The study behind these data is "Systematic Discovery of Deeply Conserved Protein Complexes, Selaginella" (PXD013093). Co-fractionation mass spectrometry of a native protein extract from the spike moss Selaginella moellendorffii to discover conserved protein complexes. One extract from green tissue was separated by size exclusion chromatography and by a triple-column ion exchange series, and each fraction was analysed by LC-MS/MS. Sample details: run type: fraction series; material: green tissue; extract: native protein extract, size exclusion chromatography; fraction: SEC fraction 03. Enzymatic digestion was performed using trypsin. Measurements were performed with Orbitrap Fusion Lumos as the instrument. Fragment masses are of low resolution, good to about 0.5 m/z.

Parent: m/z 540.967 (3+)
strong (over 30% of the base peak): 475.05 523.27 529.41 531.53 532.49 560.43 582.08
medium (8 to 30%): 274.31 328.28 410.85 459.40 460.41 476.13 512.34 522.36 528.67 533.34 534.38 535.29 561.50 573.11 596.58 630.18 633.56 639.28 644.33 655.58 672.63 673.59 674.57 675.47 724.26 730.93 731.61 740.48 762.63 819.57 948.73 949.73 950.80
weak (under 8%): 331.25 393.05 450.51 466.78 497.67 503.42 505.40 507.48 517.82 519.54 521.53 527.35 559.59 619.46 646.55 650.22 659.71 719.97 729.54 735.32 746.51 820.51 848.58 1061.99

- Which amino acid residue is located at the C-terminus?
  Arginine, R.

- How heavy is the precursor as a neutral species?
  1619.879 Da. Working: subtract the proton mass 1.00728 from the m/z, then multiply by 3.

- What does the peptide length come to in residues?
  It has 14 residues.

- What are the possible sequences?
  * AALRPYFELTNAVR 99%

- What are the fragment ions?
  274.31: y2, 459.40: y4, 560.43: y5, 673.59: y6, 672.63: b6, 819.57: b7, 948.73: b8, 475.05: b8 2+, 531.53: b9 2+, 582.08: b10 2+, 639.28: b11 2+, 724.26: b13 2+, 596.58: y10-H2O 2+, 522.36: b9-H2O 2+, 573.11: b10-H2O 2+, 630.18: b11-H2O 2+, 674.57: b12 2+ or y11-H2O 2+, 561.50: y5 iso1, 820.51: b7 iso1, 949.73: b8 iso1

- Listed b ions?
  b6, b7, b8, b9, b10, b11 and b13.

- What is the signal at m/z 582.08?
  Peak m/z 582.08 -> b10 2+: the first 10 residues (AALRPYFELT), charge 2+.

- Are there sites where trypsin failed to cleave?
  There are none.

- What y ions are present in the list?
  y2, y4, y5 and y6.